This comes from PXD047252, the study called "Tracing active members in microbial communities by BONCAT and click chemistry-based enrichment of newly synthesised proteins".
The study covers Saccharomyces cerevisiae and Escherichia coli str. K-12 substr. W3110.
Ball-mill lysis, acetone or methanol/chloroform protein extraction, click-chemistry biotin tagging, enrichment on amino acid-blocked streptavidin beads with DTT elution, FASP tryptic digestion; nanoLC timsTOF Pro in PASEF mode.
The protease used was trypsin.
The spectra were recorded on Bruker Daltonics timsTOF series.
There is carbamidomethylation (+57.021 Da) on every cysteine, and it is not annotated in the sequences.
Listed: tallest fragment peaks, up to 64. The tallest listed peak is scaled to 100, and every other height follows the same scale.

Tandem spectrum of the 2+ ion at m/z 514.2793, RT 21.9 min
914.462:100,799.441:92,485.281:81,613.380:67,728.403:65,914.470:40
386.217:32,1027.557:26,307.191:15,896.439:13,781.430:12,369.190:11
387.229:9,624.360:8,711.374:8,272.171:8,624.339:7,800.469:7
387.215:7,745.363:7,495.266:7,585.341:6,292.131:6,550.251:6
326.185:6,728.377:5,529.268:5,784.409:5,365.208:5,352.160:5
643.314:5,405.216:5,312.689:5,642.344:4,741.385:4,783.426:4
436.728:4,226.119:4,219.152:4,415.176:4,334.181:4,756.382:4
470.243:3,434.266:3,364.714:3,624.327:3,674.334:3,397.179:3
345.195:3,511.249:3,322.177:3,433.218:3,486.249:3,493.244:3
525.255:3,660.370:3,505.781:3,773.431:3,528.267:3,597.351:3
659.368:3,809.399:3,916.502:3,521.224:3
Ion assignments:
272.17 y2 +PR
728.40 y6
799.44 y7 +A
914.47 y8 +D
756.38 b7
711.37 y6-NH3
781.43 y7-H2O
1027.56 precursor
ID: LDALSQQPR (prob. 95%)
PTMs: none | Chemical formula: C43H74N14O15 | Theoretical neutral mass: 1026.5458 Da | Precursor mass error: -1.7 ppm | Intensity explained: 32% | Bond coverage: 4 of 8 | Protein: Uncharacterized protein YfaA (yfaA, P17994) | Organism: Escherichia coli